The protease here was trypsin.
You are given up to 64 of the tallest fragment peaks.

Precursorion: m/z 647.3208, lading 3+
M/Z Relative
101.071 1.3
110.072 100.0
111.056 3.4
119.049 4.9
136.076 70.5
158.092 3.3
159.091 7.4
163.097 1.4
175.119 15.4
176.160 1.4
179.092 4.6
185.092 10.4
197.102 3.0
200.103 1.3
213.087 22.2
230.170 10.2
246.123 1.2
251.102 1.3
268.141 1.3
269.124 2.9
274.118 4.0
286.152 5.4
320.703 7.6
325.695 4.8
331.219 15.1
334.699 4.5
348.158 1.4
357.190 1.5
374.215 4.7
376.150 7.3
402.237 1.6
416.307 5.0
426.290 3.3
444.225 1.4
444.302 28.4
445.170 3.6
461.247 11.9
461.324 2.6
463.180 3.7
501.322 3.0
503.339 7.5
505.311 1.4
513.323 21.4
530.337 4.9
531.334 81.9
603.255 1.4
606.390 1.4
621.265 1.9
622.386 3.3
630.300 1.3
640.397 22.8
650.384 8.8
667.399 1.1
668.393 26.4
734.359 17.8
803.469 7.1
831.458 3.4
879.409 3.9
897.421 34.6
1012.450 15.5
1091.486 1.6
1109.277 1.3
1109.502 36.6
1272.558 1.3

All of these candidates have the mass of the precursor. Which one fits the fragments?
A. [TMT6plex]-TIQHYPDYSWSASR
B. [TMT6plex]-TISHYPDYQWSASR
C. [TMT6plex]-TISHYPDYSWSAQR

(C)
The b and y ions that match come to 3 for A, 12 for B and 14 for C.

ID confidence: 0.99
Ion assignments: 175.119 = y1, 374.215 = y3, 461.247 = y4, 734.359 = y6, 897.421 = y7, 1012.450 = y8, 1109.502 = y9, 1272.558 = y10, 331.219 = b1, 444.302 = b2, 531.334 = b3, 668.393 = b4, 334.699 = b4(2+), 831.458 = b5, 158.092 = y1-17, 286.152 = y2-17, 357.190 = y3-17, 444.225 = y4-17, 630.300 = y5-17, 879.409 = y7-18, 1091.486 = y9-18, 426.290 = b2-18, 513.323 = b3-18, 650.384 = b4-18, 325.695 = b4-18(2+), 416.307 = a2, 503.339 = a3, 640.397 = a4, 185.092 = internal PD-28, 200.103 = internal AQ, 213.087 = internal PD, 246.123 = internal SW-28, 251.102 = internal YS, 274.118 = internal SW, 376.150 = internal YPD, 463.180 = internal PDYS, 101.071 = Q immonium, 110.072 = H immonium, 136.076 = Y immonium, 159.091 = W immonium, 230.170 = cleaved tag